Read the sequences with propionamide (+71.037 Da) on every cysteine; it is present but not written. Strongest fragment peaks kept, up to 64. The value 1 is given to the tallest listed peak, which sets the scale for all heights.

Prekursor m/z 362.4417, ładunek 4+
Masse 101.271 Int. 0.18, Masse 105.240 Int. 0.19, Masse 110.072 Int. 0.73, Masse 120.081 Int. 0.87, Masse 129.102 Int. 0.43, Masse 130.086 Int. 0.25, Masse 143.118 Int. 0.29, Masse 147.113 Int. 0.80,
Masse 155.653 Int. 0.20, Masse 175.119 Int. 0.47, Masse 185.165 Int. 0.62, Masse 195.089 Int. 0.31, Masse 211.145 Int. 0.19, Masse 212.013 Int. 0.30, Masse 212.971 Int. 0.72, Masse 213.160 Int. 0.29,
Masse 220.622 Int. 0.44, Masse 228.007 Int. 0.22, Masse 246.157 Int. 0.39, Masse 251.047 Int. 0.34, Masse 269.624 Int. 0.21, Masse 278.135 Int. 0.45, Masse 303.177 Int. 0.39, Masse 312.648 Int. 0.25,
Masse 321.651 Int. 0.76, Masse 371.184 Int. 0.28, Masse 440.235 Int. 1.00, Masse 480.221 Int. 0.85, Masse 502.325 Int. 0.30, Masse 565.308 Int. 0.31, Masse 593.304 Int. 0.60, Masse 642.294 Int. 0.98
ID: HGLDGILVSN[Deamidated]HGAR
Assignment confidence: almost certain, 99%
Chemical formula: C61H99N21O20
Precursor error: +0.1 ppm
Explained intensity: 64%
Bond coverage: 10 of 13
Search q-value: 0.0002
Identified fragments:
ion	m/z
y1	175.119
y2	246.157
y3	303.177
y4	440.235
y4 2+	220.622
y5 2+	278.135
y6	642.294
y6 2+	321.651
y7 2+	371.184
b2	195.089
b5	480.221
b6	593.304
y5-NH3 2+	269.624
y6-H2O 2+	312.648
a6	565.308
int. LV-CO	185.165
int. LV	213.160
immonium H	110.072

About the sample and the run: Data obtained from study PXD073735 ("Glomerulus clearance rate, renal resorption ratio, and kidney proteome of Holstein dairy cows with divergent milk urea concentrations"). The sample was sourced from Bos taurus. Proteins were cut into peptides with trypsin. Analysis was carried out on Q Exactive HF.